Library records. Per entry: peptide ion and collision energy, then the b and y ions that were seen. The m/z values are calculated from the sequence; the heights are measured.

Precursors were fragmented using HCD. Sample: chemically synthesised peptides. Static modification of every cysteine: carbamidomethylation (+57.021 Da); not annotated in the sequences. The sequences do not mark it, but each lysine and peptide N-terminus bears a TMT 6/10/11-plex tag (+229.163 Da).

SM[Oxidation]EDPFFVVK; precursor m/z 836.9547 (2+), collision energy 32
317.202	80	b1
376.276	440	y1
464.238	20	b2
475.344	230	y2
574.413	130	y3
593.280	60	b3
708.307	480	b4
721.481	100	y4
868.549	30	y5
952.428	50	b6
965.602	999	y6
1080.629	70	y7
1099.497	60	b7
1198.565	70	b8
1209.672	40	y8
1297.634	80	b9
1356.707	10	y9

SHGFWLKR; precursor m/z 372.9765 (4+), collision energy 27
175.119	130	y1
227.634	599	b2++
256.145	240	b3++
266.692	30	y2++
317.202	110	b1
323.234	190	y3++
326.874	20	y5+++
329.679	60	b4++
391.568	60	y7+++
416.274	879	y4++
422.719	60	b5++
438.929	80	b7+++
454.261	90	b2
479.261	20	b6++
489.808	390	y5++
511.283	140	b3
518.319	999	y6++
586.848	10	y7++
658.351	40	b4

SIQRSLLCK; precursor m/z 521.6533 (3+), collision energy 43
268.657	60	y2++
317.202	320	b1
357.727	240	b4++
376.276	519	y1
401.243	90	b5++
430.286	470	b2
457.785	90	b6++
503.307	30	y6++
514.327	110	b7++
536.306	999	y2
558.345	330	b3
567.337	50	y7++
594.342	50	b8++
623.879	80	y8++
649.390	500	y3
714.446	20	b4
762.474	120	y4
801.478	20	b5
849.507	190	y5
914.562	30	b6
1027.646	30	b7

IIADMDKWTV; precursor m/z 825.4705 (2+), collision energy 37
343.254	999	b1
456.338	460	b2
527.375	260	b3
623.367	340	b7++
642.402	629	b4
716.407	310	b8++
762.471	609	y4
766.931	150	b9++
773.443	100	b5
877.498	90	y5
888.470	529	b6
1008.539	240	y6
1123.566	140	y7
1194.603	250	y8
1307.687	280	y9

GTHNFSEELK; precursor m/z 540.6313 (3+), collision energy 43
263.153	679	b3++
287.192	110	b1
320.174	999	b4++
376.276	569	y1
388.239	480	b2
393.708	90	b5++
437.224	30	b6++
489.360	290	y2
525.298	460	b3
618.402	140	y3
639.341	90	b4
747.445	90	y4
834.477	100	y5
981.545	20	y6

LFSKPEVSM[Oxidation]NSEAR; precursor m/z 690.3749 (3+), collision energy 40
175.119	609	y1
246.156	999	y2
343.254	599	b1
375.199	60	y3
462.231	80	y4
467.810	529	b4++
490.323	280	b2
516.336	20	b5++
576.274	160	y5
577.355	200	b3
580.858	679	b6++
630.392	250	b7++
673.908	270	b8++
804.447	20	b10++
810.341	20	y7
847.963	20	b11++
863.935	10	y13++
934.613	50	b4
948.003	20	b13++
1135.505	30	y10
1160.708	40	b6

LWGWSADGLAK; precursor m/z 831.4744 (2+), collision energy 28
343.254	869	b1
376.276	410	y1
447.313	320	y2
529.334	360	b2
560.397	70	y3
586.355	340	b3
617.418	999	y4
660.351	10	y10++
732.445	200	y5
772.434	240	b4
803.482	210	y6
859.466	170	b5
890.514	390	y7
930.503	80	b6
1045.530	569	b7
1076.594	160	y8
1102.552	110	b8
1133.615	390	y9
1215.636	140	b9
1286.673	140	b10
1319.695	420	y10

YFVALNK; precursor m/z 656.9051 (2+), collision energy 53
376.276	160	y1
393.234	999	b1
490.319	110	y2
540.302	509	b2
603.403	30	y3
639.370	180	b3
674.440	30	y4
710.407	70	b4